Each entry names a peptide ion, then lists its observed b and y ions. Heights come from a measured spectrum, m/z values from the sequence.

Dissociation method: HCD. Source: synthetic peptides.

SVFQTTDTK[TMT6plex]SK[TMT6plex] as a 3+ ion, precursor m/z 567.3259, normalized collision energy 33
187.108=12[b2] 334.176=6[b3] 376.276=13[y1] 410.786=6[y3^2] 461.310=22[y4^2] 463.308=9[y2] 518.824=19[y5^2] 569.348=45[y6^2] 619.871=100[y7^2] 683.901=34[y8^2]
757.435=37[y9^2]

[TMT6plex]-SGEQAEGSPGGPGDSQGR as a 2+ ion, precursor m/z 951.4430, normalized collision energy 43
175.119=19[y1] 232.140=8[y2] 317.202=17[b1] 360.199=7[y3] 374.224=14[b2] 447.231=100[y4] 503.266=39[b3] 562.258=4[y5] 631.325=34[b4] 702.362=20[b5]
716.332=9[y7] 773.354=6[y8] 830.375=6[y9] 831.405=22[b6] 888.426=14[b7] 927.428=22[y10] 975.458=16[b8] 1014.460=3[y11] 1071.481=17[y12] 1129.532=2[b10]
1186.554=3[b11] 1200.524=5[y13] 1271.561=5[y14] 1399.620=3[y15]

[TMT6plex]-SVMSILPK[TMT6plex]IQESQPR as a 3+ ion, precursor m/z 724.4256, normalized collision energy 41
175.119=100[y1] 272.172=61[y2] 317.202=49[b1] 400.230=8[y3] 416.271=31[b2] 487.262=69[y4] 547.311=43[b3] 634.343=95[b4] 656.383=80[y9^2] 657.915=19[b8^2]
712.925=25[y10^2] 714.457=14[b9^2] 744.363=21[y6] 747.427=51[b5] 769.467=14[y11^2] 812.983=16[y12^2] 857.448=23[y7] 860.511=26[b6] 878.503=7[y13^2] 886.523=7[b12^2]
1311.758=50[y9] 1424.842=9[y10]

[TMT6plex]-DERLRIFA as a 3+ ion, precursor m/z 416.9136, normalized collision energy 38
237.123=10[y2] 315.674=9[b3^2] 345.197=100[b1] 372.216=3[b4^2] 388.250=10[y6^2] 450.267=4[b5^2] 452.772=59[y7^2] 474.240=6[b2] 506.309=6[y4] 619.393=7[y5]
743.425=2[b4]